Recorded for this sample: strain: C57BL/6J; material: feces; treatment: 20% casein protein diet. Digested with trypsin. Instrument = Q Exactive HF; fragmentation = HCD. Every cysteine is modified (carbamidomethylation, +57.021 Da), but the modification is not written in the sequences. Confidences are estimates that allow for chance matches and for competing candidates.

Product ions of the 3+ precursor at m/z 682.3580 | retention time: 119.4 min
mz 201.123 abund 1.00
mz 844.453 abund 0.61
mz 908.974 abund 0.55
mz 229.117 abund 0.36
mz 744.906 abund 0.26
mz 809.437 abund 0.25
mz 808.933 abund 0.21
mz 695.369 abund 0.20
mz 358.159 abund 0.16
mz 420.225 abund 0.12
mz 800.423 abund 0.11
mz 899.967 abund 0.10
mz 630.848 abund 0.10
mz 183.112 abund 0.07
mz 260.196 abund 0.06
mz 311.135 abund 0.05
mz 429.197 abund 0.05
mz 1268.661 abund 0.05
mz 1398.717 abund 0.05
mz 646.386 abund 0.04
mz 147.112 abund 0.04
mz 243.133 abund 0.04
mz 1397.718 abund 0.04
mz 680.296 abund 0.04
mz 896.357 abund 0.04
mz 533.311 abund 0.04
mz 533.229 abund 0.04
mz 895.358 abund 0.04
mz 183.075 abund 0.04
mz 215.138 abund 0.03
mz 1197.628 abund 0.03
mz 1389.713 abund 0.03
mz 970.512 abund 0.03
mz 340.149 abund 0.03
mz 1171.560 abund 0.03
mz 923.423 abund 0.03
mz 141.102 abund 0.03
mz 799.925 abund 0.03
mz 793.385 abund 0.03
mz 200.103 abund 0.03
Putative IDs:
1) DLEAQVESLREELLCLK 99%
PTMs: only the fixed ones
Elemental formula: C87H149N23O31S
Theoretical neutral mass: 2044.0511 Da
Precursor error: +0.5 ppm
Intensity explained: 86%
Bonds covered: 10 of 16
Termini: one end was not made by the enzyme
Order taken from the database: D1-L2, S8-L13
Ions assigned:
- y1+, 147.11
- int(AQ), 200.10
- a2+, 201.12
- int(LE-CO), 215.14
- b2+, 229.12
- int(LE), 243.13
- y2+, 260.20
- b3-H2O+, 340.15
- b3+, 358.16
- y3+, 420.23
- b4+, 429.20
- y4+, 533.31
- y10++, 630.85
- y11++, 695.37
- y12++, 744.91
- y13-H2O++, 799.93
- y13-NH3++, 800.42
- y13++, 808.93
- y13++ M+1, 809.44
- y14++, 844.45
- y15-H2O++, 899.97
- y15++, 908.97